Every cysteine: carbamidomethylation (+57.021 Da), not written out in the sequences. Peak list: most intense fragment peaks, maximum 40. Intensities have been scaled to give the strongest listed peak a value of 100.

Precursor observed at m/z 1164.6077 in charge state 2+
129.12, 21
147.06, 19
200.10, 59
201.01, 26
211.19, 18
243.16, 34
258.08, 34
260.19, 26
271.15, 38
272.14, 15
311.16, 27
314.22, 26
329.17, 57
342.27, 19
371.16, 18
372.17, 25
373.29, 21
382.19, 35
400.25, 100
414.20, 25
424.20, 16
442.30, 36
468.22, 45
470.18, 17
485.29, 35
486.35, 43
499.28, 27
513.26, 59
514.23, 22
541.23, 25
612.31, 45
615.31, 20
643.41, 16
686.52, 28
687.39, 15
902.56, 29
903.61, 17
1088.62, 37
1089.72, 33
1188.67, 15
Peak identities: 400.25 [b5], 513.26 [b6], 200.10 [b3], 612.31 [b7], 486.35 [y4], 271.15 [b4], 1088.62 [y9], 382.19 [b5-H2O], 485.29 [a6], 243.16 [a4 or y2-NH3], 902.56 [y8], 686.52 [y6], 260.19 [y2], 372.17 [a5], 514.23 [b6 13C], 373.29 [y3], 129.12 [y1-H2O], 615.31 [y5], 147.06 [y1], 903.61 [y8 13C], 687.39 [y6 13C]
Possible peptides:
- AAGAEIVNTADQVWSEAELLLK: firm
PTMs: none
Chemical formula: C103H166N26O35
Theoretical neutral mass: 2327.2009 Da
Error: -0.0 ppm
Bonds covered: 13 of 21
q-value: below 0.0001
From protein: Alanine dehydrogenase (ald, A0QVQ8)
Protein positions: 52-73
Residues whose order the peaks leave open: A1-G3, N8-V13, S15-E16

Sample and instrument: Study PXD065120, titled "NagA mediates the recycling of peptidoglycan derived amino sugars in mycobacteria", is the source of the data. The sample analysed here came from Mycolicibacterium smegmatis. Conditions of this sample: material: whole cells; medium: Middlebrook 7H9; time: mid-exponential phase (OD600 0.8); genotype: wild type. Protein digestion was performed with trypsin. Instrument: Orbitrap Fusion. Fragment masses are of low resolution, good to about 0.5 m/z.